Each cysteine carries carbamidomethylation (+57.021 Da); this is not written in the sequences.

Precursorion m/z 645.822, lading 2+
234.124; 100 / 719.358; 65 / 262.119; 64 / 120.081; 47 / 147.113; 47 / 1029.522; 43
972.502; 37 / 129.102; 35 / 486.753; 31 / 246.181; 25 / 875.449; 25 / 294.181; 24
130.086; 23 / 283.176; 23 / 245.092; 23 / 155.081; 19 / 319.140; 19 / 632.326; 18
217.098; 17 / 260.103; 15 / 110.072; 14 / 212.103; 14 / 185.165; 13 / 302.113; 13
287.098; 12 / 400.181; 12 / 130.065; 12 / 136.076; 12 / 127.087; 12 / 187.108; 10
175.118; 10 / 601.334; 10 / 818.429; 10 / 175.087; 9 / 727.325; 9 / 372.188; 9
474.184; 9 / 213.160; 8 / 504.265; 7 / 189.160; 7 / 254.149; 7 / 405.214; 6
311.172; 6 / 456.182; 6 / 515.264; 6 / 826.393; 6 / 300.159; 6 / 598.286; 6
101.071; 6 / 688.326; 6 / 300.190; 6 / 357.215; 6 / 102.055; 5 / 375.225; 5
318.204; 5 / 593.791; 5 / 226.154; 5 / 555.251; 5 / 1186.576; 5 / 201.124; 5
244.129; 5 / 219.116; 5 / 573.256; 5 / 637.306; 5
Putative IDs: {"NFGPGVSGAEEVK": "very strong"}
Modified residues: none
Theoretical neutral mass: 1289.6252 Da
Bond coverage: 10 of 12
Taxon: Caenorhabditis elegans
Residues the ladder does not order: N1-F2, G8-A9
Fragment annotation:
234.124: a2
719.358: y7
262.119: b2
120.081: imm. F
147.113: y1
1029.522: y11
972.502: y10
129.102: y1-H2O
486.753: y10++
246.181: y2
875.449: y9
130.086: y1-NH3
245.092: b2-NH3
155.081: GP internal
319.140: b3
632.326: y6
212.103: GPG internal
302.113: b3-NH3
127.087: GP-CO internal
187.108: VS internal
818.429: y8
504.265: y4
254.149: PGV internal
311.172: GPGV internal
515.264: y11++
357.215: y3-H2O
102.055: imm. E
375.225: y3
555.251: b6-NH3
244.129: GVS internal
637.306: p-NH3++

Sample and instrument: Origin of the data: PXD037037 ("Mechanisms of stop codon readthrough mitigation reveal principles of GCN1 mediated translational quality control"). The study's record names Caenorhabditis elegans and Homo sapiens. Digestion protease: trypsin. Fragmentation was carried out by HCD, with Q Exactive HF as the instrument.